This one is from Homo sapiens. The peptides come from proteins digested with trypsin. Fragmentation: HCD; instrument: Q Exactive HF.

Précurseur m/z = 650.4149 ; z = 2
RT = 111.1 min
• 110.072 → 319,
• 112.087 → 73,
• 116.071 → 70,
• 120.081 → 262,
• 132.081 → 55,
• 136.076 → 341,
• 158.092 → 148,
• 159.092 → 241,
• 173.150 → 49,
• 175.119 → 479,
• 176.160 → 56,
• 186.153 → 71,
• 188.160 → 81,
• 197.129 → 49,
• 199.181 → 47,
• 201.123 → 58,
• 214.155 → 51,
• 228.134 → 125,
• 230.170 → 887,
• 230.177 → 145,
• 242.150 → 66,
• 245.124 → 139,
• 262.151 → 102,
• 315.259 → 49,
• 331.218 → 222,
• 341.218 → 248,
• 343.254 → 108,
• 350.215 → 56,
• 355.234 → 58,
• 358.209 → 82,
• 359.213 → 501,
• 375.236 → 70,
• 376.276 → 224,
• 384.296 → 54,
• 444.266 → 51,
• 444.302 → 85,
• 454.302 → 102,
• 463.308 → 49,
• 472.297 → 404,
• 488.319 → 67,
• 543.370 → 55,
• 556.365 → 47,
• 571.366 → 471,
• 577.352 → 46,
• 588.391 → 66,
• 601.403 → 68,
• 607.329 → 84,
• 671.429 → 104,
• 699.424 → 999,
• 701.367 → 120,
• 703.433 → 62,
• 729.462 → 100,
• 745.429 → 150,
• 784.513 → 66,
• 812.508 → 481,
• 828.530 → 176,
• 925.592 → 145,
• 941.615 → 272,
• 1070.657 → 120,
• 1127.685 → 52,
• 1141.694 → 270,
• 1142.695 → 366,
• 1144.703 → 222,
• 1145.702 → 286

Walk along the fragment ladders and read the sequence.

Precursor m/z = 650.4149, charge = 2+, neutral mass = 1298.815 Da.

Reading the y ions from the C-terminus, with water plus a proton (19.018) as the start:
y1 175.119: +156.101 = R
y2 262.151: +87.032 = S
y3 375.236: +113.085 = L/I
y4 488.319: +113.083 = L/I
y5 601.403: +113.084 = L/I
y6 729.462: +128.059 = Q
y7 828.530: +99.068 = V
y8 941.615: +113.085 = L/I
From the final y ion to the full peptide (MH+): 358.21 = E with the terminal +229.16

b series, N-terminal end first, starting from the mass of a proton (1.007):
b1 359.213: +358.206 = E with the terminal +229.16
b2 472.297: +113.084 = L/I
b3 571.366: +99.069 = V
b4 699.424: +128.058 = Q
b5 812.508: +113.084 = L/I
b6 925.592: +113.084 = L/I
From the last b ion up to MH+ less water: 356.22 = a gap of unknown composition

Matched to [+229.1629]-EIVQIILSR, 1298.812 Da calc. Caveat: nothing in these steps tells L from I.

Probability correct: 99%
Fragment assignments:
imm R-NH3 112.087
y1-NH3 158.092
y1 175.119
internal-LS 201.123
internal-QI-CO 214.155
internal-VQ 228.134
intact tag 230.170
internal-QI 242.150
y2-NH3 245.124
y2 262.151
a1 331.218
internal-IVQ 341.218
internal-QII 355.234
y3-NH3 358.209
b1 359.213
y3 375.236
a2 444.302
internal-IVQI 454.302
b2 472.297
y4 488.319
a3 543.370
b3 571.366
y5 601.403
a4 671.429
b4 699.424
y6 729.462
a5 784.513
b5 812.508
y7 828.530
b6 925.592
y8 941.615